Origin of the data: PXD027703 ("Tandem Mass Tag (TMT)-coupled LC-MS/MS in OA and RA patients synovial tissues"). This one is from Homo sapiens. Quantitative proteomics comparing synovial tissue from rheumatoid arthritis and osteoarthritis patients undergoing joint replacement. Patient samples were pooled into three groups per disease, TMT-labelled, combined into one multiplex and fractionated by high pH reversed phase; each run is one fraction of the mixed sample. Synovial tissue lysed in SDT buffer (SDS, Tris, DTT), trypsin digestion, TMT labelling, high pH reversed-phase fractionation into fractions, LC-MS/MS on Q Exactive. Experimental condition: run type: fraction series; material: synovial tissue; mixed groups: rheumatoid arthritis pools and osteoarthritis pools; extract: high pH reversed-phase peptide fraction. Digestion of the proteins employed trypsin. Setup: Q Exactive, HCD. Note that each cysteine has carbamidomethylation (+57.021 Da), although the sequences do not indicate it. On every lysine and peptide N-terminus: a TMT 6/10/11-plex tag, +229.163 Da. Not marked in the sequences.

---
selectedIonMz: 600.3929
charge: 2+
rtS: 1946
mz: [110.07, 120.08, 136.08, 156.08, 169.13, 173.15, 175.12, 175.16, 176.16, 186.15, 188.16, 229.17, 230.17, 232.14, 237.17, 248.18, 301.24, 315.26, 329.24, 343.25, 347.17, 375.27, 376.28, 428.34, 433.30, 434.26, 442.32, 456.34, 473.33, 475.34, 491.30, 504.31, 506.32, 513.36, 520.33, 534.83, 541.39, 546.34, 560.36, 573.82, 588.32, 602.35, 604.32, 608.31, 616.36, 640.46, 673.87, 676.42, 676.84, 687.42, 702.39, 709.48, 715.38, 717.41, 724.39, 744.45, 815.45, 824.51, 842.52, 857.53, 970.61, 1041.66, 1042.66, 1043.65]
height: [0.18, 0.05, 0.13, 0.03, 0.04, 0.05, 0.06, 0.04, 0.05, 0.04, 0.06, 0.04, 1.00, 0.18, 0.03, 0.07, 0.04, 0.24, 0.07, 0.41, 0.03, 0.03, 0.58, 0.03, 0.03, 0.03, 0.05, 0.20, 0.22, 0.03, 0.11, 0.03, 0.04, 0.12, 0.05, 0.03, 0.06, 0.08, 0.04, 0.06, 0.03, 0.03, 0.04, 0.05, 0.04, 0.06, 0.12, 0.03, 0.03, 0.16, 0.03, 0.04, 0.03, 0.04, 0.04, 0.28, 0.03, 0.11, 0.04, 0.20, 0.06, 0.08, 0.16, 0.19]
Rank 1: LLGPVDK [probable, 95%]
Modifications: only the fixed ones
Molecular formula: C50[13C]8H100N10[15N]2O14
Error: +1.8 ppm
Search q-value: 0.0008
Protein: V-type immunoglobulin domain-containing suppressor of T-cell activation (VSIR, Q9H7M9)
Ions assigned: 230.17 cleaved tag; 315.26 a1; 343.25 b1; 376.28 y1; 428.34 a2; 456.34 b2; 491.30 y2; 513.36 b3; 687.42 y4; 709.48 b5; 744.45 y5; 824.51 b6; 857.53 y6